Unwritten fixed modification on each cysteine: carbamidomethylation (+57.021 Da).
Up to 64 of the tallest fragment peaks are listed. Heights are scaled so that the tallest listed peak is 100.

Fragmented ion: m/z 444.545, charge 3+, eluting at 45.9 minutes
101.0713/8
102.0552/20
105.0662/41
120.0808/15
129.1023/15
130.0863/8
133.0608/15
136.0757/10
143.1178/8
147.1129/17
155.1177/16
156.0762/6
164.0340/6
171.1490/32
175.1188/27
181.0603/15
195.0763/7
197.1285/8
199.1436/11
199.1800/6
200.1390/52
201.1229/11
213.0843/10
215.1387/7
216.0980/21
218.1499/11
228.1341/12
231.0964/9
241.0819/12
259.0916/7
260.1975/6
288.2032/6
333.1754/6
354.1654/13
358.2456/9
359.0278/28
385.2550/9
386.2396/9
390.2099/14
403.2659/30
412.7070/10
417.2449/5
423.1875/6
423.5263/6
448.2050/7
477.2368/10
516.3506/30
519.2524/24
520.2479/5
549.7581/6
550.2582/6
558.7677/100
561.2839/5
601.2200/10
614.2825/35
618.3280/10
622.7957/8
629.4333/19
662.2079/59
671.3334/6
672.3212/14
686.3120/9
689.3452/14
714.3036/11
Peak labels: 175.1188 -> y1+ | 390.2099 -> y3+ | 519.2524 -> y4+ | 477.2368 -> y8++ | 558.7677 -> y9++ | 622.7957 -> y10++ | 216.0980 -> b2+ | 601.2200 -> b5+ | 714.3036 -> b6+ | 549.7581 -> y9-H2O++ | 550.2582 -> y9-NH3++ | 614.2825 -> y10-NH3++ | 686.3120 -> a6+ | 101.0713 -> imm(Q) | 102.0552 -> imm(E) | 136.0757 -> imm(Y)
Interpretation: SQYEALVETNR with a sodium ion in place of a proton (+21.982 Da); the site is not settled
Posterior probability: 0.90
Measured neutral mass: 1330.613 Da

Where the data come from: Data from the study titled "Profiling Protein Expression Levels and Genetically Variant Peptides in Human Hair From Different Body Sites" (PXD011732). Sample species: Homo sapiens. The enzyme used for digestion was trypsin. MS instrument: Q Exactive | fragmentation: HCD.